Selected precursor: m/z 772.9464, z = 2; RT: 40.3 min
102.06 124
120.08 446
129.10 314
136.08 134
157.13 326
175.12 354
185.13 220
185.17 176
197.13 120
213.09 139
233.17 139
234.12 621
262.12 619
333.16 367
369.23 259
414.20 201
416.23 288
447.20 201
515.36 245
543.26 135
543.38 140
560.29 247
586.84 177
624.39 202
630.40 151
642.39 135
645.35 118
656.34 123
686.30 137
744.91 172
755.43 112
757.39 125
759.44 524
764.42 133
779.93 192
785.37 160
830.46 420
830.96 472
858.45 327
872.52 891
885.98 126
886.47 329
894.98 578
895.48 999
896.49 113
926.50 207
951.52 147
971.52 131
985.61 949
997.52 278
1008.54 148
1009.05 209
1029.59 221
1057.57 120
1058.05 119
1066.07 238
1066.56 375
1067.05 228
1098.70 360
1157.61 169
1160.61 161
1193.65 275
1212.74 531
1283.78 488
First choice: NFANLLLEDVKIR
Confidence: very strong, 99%
Modifications: none; Backbone bonds with an ion: 9 of 12; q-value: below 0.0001; Protein match: Small ribosomal subunit protein uS3 (rpsC, A0A1M6G884); Observed mass: 1543.878 Da
Labelled peaks:
- 102.06: immonium E
- 120.08: immonium F
- 175.12: y(1)
- 234.12: a(2)
- 262.12: b(2)
- 333.16: b(3)
- 447.20: b(4)
- 515.36: y(4)
- 543.26: b(5)-NH3
- 560.29: b(5)
- 630.40: y(5)
- 642.39: y(11)++
- 656.34: b(6)-NH3
- 759.44: y(6)
- 872.52: y(7)
- 985.61: y(8)
- 1098.70: y(9)
- 1212.74: y(10)
- 1283.78: y(11)
Probably co-isolated: EGEDIAAVIVEPVAGNMGVVPPR (3+, m/z 773.74): y(3) 369.23, y(6) 624.39, b(7) 686.30, y(7) 755.43, b(8) 785.37, b(10) 997.52, y(12) 1193.65

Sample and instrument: The sample under study is from Desulfofundulus sp. TPOSR. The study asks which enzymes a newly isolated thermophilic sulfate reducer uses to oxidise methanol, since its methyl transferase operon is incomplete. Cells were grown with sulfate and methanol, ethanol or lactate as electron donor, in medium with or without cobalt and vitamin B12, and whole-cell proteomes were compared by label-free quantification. The proteins underwent trypsin digestion. The mass spectrometer used was Orbitrap Exploris 480, with HCD as the fragmentation method.